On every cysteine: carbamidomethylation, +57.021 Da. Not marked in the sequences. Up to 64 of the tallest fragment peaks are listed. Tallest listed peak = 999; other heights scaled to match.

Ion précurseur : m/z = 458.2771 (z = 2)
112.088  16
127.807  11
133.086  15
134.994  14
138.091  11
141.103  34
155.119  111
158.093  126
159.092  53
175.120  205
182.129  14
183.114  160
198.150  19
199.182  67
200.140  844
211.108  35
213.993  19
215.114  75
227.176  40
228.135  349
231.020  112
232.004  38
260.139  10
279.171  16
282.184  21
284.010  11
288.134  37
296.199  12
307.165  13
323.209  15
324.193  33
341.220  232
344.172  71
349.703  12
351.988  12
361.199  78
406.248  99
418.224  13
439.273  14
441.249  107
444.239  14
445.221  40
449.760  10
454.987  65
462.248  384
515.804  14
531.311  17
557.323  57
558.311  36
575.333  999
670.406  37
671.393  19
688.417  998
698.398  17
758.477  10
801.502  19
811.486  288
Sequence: NLLLTWR (prob. 80%) or NIILTWR (prob. 20%)
Assignments under the best match:
- imm. R-17, 112.09
- y1-17, 158.09
- imm. W, 159.09
- y1, 175.12
- LL-28 internal, 199.18
- a2, 200.14
- b2-17, 211.11
- LL internal, 227.18
- b2, 228.14
- TW-28 internal, 260.14
- TW internal, 288.13
- b3-18, 323.21
- b3-17, 324.19
- b3, 341.22
- y2-17, 344.17
- y2, 361.20
- y3-18, 444.24
- y3-17, 445.22
- prec-17(2+), 449.76
- y3, 462.25
- y4-18, 557.32
- y4-17, 558.31
- y4, 575.33
- y5-18, 670.41
- y5-17, 671.39
- y5, 688.42
- y6, 801.50

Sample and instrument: This one is from Homo sapiens. Fragmentation mode: HCD.